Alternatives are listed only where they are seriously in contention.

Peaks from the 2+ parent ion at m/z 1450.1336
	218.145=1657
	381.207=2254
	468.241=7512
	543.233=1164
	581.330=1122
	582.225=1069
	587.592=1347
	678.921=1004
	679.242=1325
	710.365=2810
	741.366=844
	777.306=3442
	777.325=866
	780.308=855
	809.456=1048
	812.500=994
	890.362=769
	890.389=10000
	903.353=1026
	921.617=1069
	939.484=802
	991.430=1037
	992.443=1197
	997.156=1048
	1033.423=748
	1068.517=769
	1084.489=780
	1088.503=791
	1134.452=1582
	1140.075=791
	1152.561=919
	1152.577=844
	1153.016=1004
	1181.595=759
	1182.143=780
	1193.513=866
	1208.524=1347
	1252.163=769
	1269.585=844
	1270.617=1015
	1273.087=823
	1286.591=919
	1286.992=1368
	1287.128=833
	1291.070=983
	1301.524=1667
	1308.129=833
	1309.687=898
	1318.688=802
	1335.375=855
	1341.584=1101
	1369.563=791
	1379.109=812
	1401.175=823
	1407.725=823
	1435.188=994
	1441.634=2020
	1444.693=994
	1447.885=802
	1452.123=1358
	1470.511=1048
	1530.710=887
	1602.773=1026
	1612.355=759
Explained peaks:
890.389,b(7)
468.241,y(4)
777.306,b(6)
710.365,y(6)
381.207,y(3)
1441.634,parent-NH3^2
1134.452,b(9)-NH3
992.443,b(8)+i
581.330,y(5)
1341.584,a(11)
809.456,y(7)
991.430,b(8)
1530.710,y(13)
1269.585,y(11)
1369.563,b(11)
Putative IDs:
1) [Carbamidomethyl]-FDENDVITC[Carbamidomethyl]FANFESDEVELSYAK (very weak)
Precursor neutral mass: 2898.253 Da

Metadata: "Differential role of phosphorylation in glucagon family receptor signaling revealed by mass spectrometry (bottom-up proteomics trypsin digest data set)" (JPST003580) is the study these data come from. The origin of the sample is Homo sapiens. The protease used was trypsin.